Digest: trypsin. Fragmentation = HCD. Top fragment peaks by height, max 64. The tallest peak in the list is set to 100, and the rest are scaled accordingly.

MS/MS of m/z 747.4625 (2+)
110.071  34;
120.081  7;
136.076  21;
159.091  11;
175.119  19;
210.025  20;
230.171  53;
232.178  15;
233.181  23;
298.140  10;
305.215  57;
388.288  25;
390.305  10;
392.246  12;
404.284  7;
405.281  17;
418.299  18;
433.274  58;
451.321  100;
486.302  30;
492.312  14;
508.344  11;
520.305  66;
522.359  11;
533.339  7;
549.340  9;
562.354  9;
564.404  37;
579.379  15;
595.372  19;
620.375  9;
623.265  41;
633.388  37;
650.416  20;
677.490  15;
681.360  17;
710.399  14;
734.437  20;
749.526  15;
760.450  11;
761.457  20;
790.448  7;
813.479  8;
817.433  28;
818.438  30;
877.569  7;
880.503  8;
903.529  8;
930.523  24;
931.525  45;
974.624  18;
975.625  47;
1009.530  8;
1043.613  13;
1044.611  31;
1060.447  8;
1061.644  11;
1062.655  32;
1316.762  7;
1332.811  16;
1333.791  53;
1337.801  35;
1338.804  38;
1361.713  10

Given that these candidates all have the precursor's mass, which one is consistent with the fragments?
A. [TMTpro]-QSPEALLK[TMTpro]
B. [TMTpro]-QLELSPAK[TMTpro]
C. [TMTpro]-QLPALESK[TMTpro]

It's A: [TMTpro]-QSPEALLK[TMTpro]. How many b and y ions does each candidate match? 10 for A, 5 for B and 4 for C.

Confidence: 99%
Peak labels: 451.321 -> y1+; 564.404 -> y2+; 677.490 -> y3+; 877.569 -> y5+; 974.624 -> y6+; 433.274 -> b1+; 520.305 -> b2+; 817.433 -> b5+; 930.523 -> b6+; 1043.613 -> b7+; 405.281 -> a1+; 492.312 -> a2+; 298.140 -> PEA internal; 305.215 -> intact tag